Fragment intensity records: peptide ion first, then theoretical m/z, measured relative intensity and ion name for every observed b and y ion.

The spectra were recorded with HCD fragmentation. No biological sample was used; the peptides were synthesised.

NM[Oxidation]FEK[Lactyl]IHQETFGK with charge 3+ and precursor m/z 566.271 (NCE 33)
147.113 ... 542 y1
204.134 ... 679 y2
262.086 ... 593 b2
351.203 ... 283 y3
409.154 ... 58 b3
423.709 ... 441 y7 2+
452.250 ... 229 y4
480.251 ... 214 y8 2+
580.309 ... 727 y9 2+
581.293 ... 317 y5
644.830 ... 774 y10 2+
709.352 ... 523 y6
718.364 ... 927 y11 2+
791.882 ... 65 y12 2+
846.410 ... 999 y7
959.495 ... 374 y8
1159.611 ... 143 y9
1288.653 ... 29 y10

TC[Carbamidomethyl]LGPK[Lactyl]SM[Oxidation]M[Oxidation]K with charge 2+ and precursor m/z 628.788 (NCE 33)
147.113 ... 586 y1
413.196 ... 107 y6 2+
432.191 ... 94 b4
441.184 ... 151 y3
441.707 ... 205 y7 2+
528.216 ... 201 y4
825.384 ... 407 y6
882.406 ... 999 y7
995.490 ... 431 y8

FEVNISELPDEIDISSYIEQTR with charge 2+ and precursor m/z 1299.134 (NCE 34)
175.119 ... 104 y1
276.167 ... 61 y2
277.118 ... 552 b2
376.187 ... 180 b3
404.225 ... 130 y3
490.230 ... 227 b4
533.268 ... 141 y4
603.314 ... 113 b5
646.352 ... 82 y5
690.346 ... 24 b6
809.415 ... 67 y6
819.388 ... 65 b7
833.402 ... 24 y14 2+
889.944 ... 11 y15 2+
896.447 ... 89 y7
932.472 ... 31 b8
983.479 ... 261 y8
1096.563 ... 373 y9
1211.590 ... 220 y10
1324.674 ... 129 y11
1453.717 ... 184 y12
1568.744 ... 50 y13
1665.797 ... 999 y14
1778.881 ... 153 y15
1907.923 ... 43 y16
1994.955 ... 120 y17

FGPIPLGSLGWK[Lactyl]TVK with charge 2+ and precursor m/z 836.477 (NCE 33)
147.113 ... 77 y1
205.097 ... 19 b2
246.181 ... 54 y2
302.150 ... 248 b3
347.229 ... 38 y3
415.234 ... 49 b4
512.287 ... 26 b5
547.345 ... 82 y4
625.371 ... 14 b6
629.364 ... 160 y11 2+
733.424 ... 38 y5
790.446 ... 118 y6
903.530 ... 61 y7
990.562 ... 57 y8
1047.583 ... 256 y9
1160.667 ... 85 y10
1257.720 ... 999 y11
1370.804 ... 18 y12

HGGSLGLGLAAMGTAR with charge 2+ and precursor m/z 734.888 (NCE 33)
175.119 ... 150 y1
195.088 ... 680 b2
246.156 ... 24 y2
252.109 ... 137 b3
339.141 ... 206 b4
347.204 ... 14 y3
396.722 ... 13 b9 2+
404.225 ... 89 y4
424.226 ... 116 y9 2+
432.240 ... 36 b10 2+
452.225 ... 178 b5
467.759 ... 28 b11 2+
509.247 ... 145 b6
509.279 ... 15 y11 2+
535.266 ... 74 y5
606.303 ... 139 y6
622.331 ... 157 b7
666.359 ... 10 y15 2+
677.340 ... 254 y7
679.352 ... 67 b8
790.424 ... 115 y8
792.436 ... 64 b9
847.445 ... 691 y9
863.473 ... 68 b10
934.510 ... 64 b11
960.530 ... 195 y10
1017.551 ... 794 y11
1065.551 ... 35 b12
1130.635 ... 260 y12
1217.667 ... 215 y13
1274.688 ... 670 y14
1294.657 ... 12 b15
1331.710 ... 999 y15

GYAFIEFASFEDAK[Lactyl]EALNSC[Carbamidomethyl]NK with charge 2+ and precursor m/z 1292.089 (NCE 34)
147.113 ... 67 y1
221.092 ... 554 b2
261.156 ... 225 y2
292.129 ... 999 b3
439.198 ... 206 b4
552.282 ... 45 b5
681.324 ... 55 b6